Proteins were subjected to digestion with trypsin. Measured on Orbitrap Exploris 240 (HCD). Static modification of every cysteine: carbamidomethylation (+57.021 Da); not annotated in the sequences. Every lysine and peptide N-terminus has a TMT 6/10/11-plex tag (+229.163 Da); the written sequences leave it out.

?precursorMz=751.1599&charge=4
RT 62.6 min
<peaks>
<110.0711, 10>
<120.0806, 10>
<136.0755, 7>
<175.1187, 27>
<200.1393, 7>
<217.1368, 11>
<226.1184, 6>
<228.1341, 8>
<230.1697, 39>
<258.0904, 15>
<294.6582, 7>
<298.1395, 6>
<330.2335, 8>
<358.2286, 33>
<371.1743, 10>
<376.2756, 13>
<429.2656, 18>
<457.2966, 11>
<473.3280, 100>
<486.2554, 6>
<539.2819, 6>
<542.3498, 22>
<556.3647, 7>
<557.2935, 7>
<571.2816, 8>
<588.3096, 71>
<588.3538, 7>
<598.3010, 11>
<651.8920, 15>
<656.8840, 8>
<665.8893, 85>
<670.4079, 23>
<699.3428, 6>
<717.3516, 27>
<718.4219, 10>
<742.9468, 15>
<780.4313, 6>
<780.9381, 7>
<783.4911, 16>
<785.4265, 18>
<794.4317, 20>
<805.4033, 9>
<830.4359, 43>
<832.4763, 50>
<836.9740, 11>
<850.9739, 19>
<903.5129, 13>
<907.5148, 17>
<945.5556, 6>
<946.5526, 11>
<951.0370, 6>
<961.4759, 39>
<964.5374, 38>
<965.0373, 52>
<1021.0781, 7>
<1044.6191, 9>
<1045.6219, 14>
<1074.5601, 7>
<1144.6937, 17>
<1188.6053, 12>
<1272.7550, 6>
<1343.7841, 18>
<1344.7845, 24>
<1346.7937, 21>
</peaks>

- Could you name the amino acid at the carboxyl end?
  Arginine, symbol R.

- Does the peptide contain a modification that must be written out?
  None to report.

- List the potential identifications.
  QALQDTSKPCLLNIMIEPQSTR
How sure: 99%

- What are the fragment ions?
  665.8893: b8²⁺, 588.3096: y5, 965.0373: b13²⁺ M+1, 830.4359: y7, 230.1697: tag ion, 961.4759: y8, 964.5374: b13²⁺, 358.2286: b1, 717.3516: y6, 175.1187: y1, 670.4079: b4, 542.3498: b3, 794.4317: b10²⁺, 850.9739: b11²⁺, 429.2656: b2, 907.5148: b12²⁺, 258.0904: int(PC), 1188.6053: y10, 598.3010: int(PCLLN), 371.1743: int(PCL), 571.2816: y5-NH3, 330.2335: a1, 228.1341: int(LN), 656.8840: b8-H2O²⁺, 294.6582: y5²⁺, 200.1393: int(LN-CO), 1074.5601: y9, 1021.0781: b14²⁺, 699.3428: y6-H2O, 226.1184: int(PQ)
Likely interfering peptide: QVVNIPSFIVR, charge 2, m/z 750.96; its peaks: 457.2966: b2, 556.3647: b3, 718.4219: y6, 783.4911: b5, 945.5556: y8, 1044.6191: y9